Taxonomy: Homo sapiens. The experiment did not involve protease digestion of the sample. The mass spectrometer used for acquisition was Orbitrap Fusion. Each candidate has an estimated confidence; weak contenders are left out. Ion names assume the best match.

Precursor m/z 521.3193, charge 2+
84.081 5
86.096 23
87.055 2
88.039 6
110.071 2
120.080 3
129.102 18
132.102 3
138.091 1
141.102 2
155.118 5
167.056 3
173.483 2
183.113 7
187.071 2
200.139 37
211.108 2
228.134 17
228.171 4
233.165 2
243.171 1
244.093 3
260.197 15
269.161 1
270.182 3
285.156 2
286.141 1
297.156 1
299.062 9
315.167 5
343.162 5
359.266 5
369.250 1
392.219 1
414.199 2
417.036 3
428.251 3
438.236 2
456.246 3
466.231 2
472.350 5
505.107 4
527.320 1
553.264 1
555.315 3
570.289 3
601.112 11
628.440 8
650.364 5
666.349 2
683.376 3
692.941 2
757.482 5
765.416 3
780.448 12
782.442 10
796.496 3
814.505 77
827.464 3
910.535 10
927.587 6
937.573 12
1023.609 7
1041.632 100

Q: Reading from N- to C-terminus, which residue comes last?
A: L/I (leucine or isoleucine).

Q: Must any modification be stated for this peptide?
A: No modification to report.

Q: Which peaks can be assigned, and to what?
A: y1 +I 132.102, y2 +K 260.197, y3 +V 359.266, y4 +I 472.350, y6 +GV 628.440, y7 +E 757.482, y8 +G 814.505, y9 +L 927.587, b2 +NL 228.134, b3 +G 285.156, b4 +E 414.199, b6 +GV 570.289, b7 +I 683.376, b8 +V 782.442, b9 +K 910.535, y2-NH3 243.171, y8-H2O 796.496, b2-NH3 211.108, b6-NH3 553.264, b7-NH3 666.349, b8-NH3 765.416, a1 87.055, a2 200.139, parent 1041.632, int. GE 187.071, int. VK 228.171, int. GEG 244.093, int. GVI 270.182, int. EGV 286.141, int. GEGV 343.162, int. GVIV 369.250, immonium K-NH3 84.081, immonium L/I 86.096

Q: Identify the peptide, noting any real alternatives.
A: NLGEGVIVKI
Confidence in the match: very strong, 99%
Alternatives: none in contention

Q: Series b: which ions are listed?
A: b2, b3, b4, b6, b7, b8 and b9.